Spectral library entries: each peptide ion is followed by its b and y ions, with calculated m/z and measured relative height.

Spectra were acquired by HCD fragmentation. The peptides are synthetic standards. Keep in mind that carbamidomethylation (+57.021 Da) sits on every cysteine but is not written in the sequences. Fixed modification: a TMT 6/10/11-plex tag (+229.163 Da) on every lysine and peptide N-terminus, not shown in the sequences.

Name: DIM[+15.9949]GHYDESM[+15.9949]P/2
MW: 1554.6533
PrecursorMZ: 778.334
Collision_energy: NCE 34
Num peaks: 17
116.071 100 y1
263.106 110 y2
345.197 200 b1
350.138 50 y3
400.202 480 b5++
458.281 130 b2
481.734 240 b6++
539.247 999 b7++
603.769 629 b8++
605.317 110 b3
647.285 500 b9++
662.338 160 b4
720.802 120 b10++
799.397 220 b5
962.460 60 b6
1077.487 80 b7
1206.530 40 b8

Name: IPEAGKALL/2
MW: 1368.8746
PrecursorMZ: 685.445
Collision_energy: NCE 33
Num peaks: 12
343.254 999 b1
440.307 10 b2
514.321 160 y8++
527.837 50 b6++
563.355 90 b7++
569.350 50 b3
619.897 160 b8++
640.387 30 b4
730.502 50 y5
801.540 90 y6
930.582 20 y7
1027.635 929 y8

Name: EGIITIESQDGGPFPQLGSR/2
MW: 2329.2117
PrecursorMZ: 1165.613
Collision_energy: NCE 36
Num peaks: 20
175.119 60 y1
319.172 50 y3
359.213 150 b1
416.234 230 b2
529.318 539 b3
642.402 310 b4
657.368 160 y6
743.450 250 b5
856.534 150 b6
901.489 70 y8
985.577 210 b7
1015.532 999 y10
1072.609 60 b8
1130.559 70 y11
1315.694 280 b10
1345.650 170 y13
1429.737 60 b12
1474.692 180 y14
1587.776 80 y15
1688.824 270 y16

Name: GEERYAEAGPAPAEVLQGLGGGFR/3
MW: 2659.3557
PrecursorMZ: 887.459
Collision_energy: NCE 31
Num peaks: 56
175.119 110 y1
287.192 10 b1
351.193 80 b4++
379.209 20 y3
396.212 10 y8++
416.234 110 b2
432.724 20 b5++
436.230 40 y4
452.754 10 y9++
468.243 40 b6++
493.252 160 y5
532.764 340 b7++
545.277 60 b3
568.283 140 b8++
596.793 240 b9++
606.336 60 y6
645.320 230 b10++
650.854 320 y13++
663.357 360 y7
680.838 999 b11++
701.378 10 b4
729.365 90 b12++
734.899 70 y15++
763.410 40 y16++
764.883 240 b13++
791.416 360 y8
829.405 739 b14++
863.450 30 y18++
864.441 20 b5
878.939 500 b15++
904.500 370 y9
935.478 350 b6
999.510 270 b17++
1003.568 270 y10
1028.021 130 b18++
1058.550 110 y21++
1064.521 50 b7
1084.563 90 b19++
1113.074 60 b20++
1123.072 170 y22++
1132.611 160 y11
1135.558 60 b8
1141.584 50 b21++
1170.095 30 b22++
1187.593 20 y23++
1192.580 130 b9
1203.648 140 y12
1243.629 100 b23++
1300.701 629 y13
1360.669 230 b11
1371.738 70 y14
1468.791 80 y15
1525.812 70 y16
1596.849 90 y17
1657.802 20 b14
1869.954 10 b16

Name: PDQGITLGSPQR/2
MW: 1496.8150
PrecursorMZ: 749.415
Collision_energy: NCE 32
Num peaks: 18
175.119 210 y1
400.230 120 y3
442.250 999 b2
487.262 30 y4
544.284 90 y5
570.308 100 b3
627.330 80 b4
657.368 50 y6
758.416 120 y7
841.462 110 b6
871.500 30 y8
928.521 120 y9
954.546 120 b7
1011.567 100 b8
1056.580 460 y10
1098.599 170 b9
1171.607 50 y11
1323.711 60 b11

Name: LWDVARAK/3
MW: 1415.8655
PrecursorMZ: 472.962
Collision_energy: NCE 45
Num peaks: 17
302.211 10 y3++
337.729 30 y4++
343.254 390 b1
376.276 290 y1
387.263 260 y5++
444.777 20 y6++
447.313 430 y2
529.334 140 b2
537.817 50 y7++
603.414 10 y3
644.361 999 b3
674.451 10 y4
743.429 100 b4
773.519 20 y5
814.466 60 b5
888.546 20 y6
1074.626 20 y7

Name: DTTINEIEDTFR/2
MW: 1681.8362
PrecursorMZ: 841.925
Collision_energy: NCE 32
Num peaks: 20
175.119 312 y1
322.187 62 y2
345.197 437 b1
423.235 999 y3
446.245 187 b2
538.262 250 y4
547.292 250 b3
660.377 250 b4
667.305 62 y5
774.419 187 b5
780.389 187 y6
903.462 437 b6
909.431 62 y7
1016.546 187 b7
1023.474 187 y8
1136.558 125 y9
1145.589 125 b8
1237.606 125 y10
1260.616 375 b9
1338.654 250 y11

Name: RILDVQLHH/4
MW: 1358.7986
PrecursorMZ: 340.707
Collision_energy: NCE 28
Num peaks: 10
156.077 150 y1
193.639 10 b1++
250.181 20 b2++
293.136 30 y2
306.723 70 b3++
364.237 999 b4++
406.220 30 y3
413.771 80 b5++
477.800 50 b6++
727.466 10 b4

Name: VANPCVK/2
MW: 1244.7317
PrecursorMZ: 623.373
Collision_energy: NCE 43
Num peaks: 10
329.239 689 b1
376.276 529 y1
400.276 569 b2
475.344 190 y2
514.319 609 b3
635.375 160 y3
732.428 999 y4
771.402 140 b5
846.471 120 y5
917.508 120 y6

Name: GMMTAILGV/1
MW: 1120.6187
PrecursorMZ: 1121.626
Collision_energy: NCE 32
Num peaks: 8
287.192 60 b1
418.232 190 b2
549.273 250 b3
650.320 440 b4
721.357 999 b5
834.442 739 b6
947.526 300 b7
1004.547 90 b8

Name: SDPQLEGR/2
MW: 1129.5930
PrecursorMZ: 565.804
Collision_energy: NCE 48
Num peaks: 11
175.119 320 y1
232.140 470 y2
317.202 150 b1
361.183 50 y3
432.229 999 b2
474.267 60 y4
529.282 30 b3
602.326 20 y5
657.341 250 b4
699.378 839 y6
770.425 40 b5